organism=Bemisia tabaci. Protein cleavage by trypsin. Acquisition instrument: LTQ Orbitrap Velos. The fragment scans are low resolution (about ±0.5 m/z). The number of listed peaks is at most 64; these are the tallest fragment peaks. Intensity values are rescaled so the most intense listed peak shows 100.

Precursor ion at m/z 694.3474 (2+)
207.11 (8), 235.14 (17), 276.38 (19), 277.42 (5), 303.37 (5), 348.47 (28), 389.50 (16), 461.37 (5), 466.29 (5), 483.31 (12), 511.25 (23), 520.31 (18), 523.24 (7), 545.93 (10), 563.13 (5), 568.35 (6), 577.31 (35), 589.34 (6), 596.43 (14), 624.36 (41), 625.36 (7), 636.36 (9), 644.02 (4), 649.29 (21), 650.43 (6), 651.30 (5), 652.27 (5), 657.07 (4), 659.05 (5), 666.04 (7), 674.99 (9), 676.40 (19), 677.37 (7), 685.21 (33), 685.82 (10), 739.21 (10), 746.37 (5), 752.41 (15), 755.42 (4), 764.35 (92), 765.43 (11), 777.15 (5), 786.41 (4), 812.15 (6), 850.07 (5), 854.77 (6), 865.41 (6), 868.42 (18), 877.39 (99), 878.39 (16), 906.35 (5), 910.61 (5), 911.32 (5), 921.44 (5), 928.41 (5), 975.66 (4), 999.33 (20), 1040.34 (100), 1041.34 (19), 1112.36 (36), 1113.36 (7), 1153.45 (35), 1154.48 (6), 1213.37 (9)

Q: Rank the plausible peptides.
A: AYLYLDEMLTR 99%

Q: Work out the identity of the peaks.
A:
1040.34  y8
877.39  y7
764.35  y6
624.36  b5
1112.36  b9
1153.45  y9
577.31  y9++
685.21  precursor-H2O++
348.47  b3
511.25  b4
649.29  y5
999.33  b8
276.38  y2
1041.34  y8 13C
868.42  b7
520.31  y4
235.14  b2
389.50  y3
878.39  y7 13C
596.43  a5
483.31  a4
765.43  y6 13C
739.21  b6
1213.37  b10
207.11  a2
1113.36  b9 13C
625.36  b5 13C
1154.48  y9 13C
650.43  y5 13C
746.37  y6-H2O
659.05  y10++

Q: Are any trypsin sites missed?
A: It has none.

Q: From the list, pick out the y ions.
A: y2, y3, y4, y5, y6, y7, y8, y9 and y10.

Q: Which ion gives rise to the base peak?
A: m/z: 1040.34 | Ion: y8 | Description: the last 8 residues (YLDEMLTR), charge 1+

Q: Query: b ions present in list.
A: b2, b3, b4, b5, b6, b7, b8, b9 and b10.